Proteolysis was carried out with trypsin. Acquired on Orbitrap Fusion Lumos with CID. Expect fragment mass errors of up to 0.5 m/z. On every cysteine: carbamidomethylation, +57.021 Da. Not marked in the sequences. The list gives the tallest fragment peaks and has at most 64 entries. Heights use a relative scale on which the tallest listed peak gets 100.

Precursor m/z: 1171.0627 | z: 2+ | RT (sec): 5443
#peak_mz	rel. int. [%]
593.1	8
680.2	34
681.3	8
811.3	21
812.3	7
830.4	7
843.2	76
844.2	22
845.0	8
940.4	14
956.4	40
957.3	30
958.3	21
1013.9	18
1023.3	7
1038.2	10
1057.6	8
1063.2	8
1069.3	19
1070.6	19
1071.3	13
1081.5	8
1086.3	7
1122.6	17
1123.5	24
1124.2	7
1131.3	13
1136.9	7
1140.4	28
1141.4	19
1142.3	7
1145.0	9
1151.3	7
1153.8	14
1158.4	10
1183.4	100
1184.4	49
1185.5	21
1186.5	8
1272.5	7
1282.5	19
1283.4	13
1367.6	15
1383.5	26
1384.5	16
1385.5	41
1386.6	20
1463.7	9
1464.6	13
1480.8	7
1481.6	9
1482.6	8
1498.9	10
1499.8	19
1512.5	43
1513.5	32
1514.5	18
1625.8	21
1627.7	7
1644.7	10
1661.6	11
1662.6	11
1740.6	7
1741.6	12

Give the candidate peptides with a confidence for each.
1) TVLTDADIETVNIIYSEECR (99%)

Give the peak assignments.
593.1 y4, 680.2 y5, 843.2 y6, 956.4 y7, 1069.3 y8, 1183.4 y9, 1282.5 y10, 1383.5 y11, 1512.5 y12, 1740.6 y14, 958.3 b9, 1158.4 b11, 1272.5 b12, 1385.5 b13, 1661.6 b15, 811.3 b8-H2O, 940.4 b9-H2O, 1140.4 b11-H2O, 1367.6 b13-H2O, 1481.6 b14-NH3, 1644.7 b15-NH3, 681.3 y5+i, 844.2 y6+i, 957.3 y7+i, 1141.4 b11-H2O+i, 1184.4 y9+i, 1283.4 y10+i, 1384.5 y11+i, 1386.6 b13+i, 1482.6 b14-NH3+i, 1513.5 y12+i, 1662.6 b15+i

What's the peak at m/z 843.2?
The identity of the m/z 843.2 peak is y6: the last 6 residues (YSEECR), charge 1+.

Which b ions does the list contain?
b9, b11, b12, b13 and b15.